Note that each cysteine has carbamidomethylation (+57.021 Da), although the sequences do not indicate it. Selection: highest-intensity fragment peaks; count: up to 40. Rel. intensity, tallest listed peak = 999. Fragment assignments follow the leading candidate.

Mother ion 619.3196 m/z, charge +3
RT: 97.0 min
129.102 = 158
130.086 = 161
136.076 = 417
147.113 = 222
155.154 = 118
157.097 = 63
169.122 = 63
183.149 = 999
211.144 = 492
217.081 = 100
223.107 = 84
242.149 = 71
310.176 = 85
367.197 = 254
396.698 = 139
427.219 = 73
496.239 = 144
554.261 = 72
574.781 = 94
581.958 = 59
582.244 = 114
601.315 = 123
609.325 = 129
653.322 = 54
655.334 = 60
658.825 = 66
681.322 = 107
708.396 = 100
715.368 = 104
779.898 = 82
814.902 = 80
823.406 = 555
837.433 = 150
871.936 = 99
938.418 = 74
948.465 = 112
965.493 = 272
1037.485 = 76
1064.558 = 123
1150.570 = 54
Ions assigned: y1-H2O 129.102, y1-NH3 130.086, Imm-Y 136.076, y1 147.113, a2 183.149, b2 211.144, internal-SE 217.081, y2 310.176, y3 367.197, b7++ 396.698, b4 427.219, y4 496.239, b10++ 574.781, y10++ 601.315, y5 609.325, b6 655.334, y11++ 658.825, y6 708.396, y12++ 715.368, y13++ 779.898, y14-NH3++ 814.902, y14++ 823.406, y7 837.433, y8-NH3 948.465, y8 965.493, y9 1064.558
Best candidate: [+26.0157]-LASELDHVQEVLEGYK (low, 60%); none of these (low, 40%)
Neutral mass: 1854.937 Da

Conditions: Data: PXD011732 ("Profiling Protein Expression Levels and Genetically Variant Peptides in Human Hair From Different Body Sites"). Organism(s): Homo sapiens. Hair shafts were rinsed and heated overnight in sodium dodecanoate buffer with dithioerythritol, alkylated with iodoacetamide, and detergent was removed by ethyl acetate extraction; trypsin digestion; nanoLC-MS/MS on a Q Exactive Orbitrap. Proteins were proteolysed with trypsin. The fragmentation method was HCD, and the measurements were made on Q Exactive.